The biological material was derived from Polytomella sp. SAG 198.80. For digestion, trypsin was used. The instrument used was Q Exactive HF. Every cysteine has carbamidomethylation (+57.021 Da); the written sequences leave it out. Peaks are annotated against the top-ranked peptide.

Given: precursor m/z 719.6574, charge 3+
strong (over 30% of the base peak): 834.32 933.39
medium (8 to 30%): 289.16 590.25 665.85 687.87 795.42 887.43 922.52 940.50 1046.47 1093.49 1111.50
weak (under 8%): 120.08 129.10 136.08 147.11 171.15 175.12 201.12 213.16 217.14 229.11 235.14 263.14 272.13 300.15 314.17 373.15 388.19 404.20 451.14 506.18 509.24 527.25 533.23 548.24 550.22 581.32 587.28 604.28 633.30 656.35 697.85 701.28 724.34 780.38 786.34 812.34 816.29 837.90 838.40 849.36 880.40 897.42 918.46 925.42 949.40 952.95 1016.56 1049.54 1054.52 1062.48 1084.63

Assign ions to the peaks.
y7 at 834.32 | y8 at 933.39 | b10 at 1111.50 | y5 at 590.25 | y9 at 1046.47 | y2 at 289.16 | b10-H2O at 1093.49 | b7 at 812.34 | y6-H2O at 701.28 | b9-CH4SO at 918.46 | b4 at 509.24 | imm(Y) at 136.08 | y1 at 175.12 | int. LV at 213.16 | int. M[Oxidation]STD at 451.14 | b2 at 263.14 | y4 at 533.23 | int. LGE at 300.15 | a2 at 235.14 | y2-NH3 at 272.13

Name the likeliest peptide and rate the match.
YVVM[Oxidation]STDLGELVDEGEDNR, probability 99%

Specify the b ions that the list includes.
b2, b4, b7 and b10.

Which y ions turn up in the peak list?
y1, y2, y4, y5, y7, y8 and y9.

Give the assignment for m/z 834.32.
The m/z 834.32 peak is y7, meaning the last 7 residues (DEGEDNR), charge 1+.

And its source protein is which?
UspA domain-containing protein (PPAR00522_LOCUS14004, A0A7S0VC41, Polytomella parva), residues 44 to 62.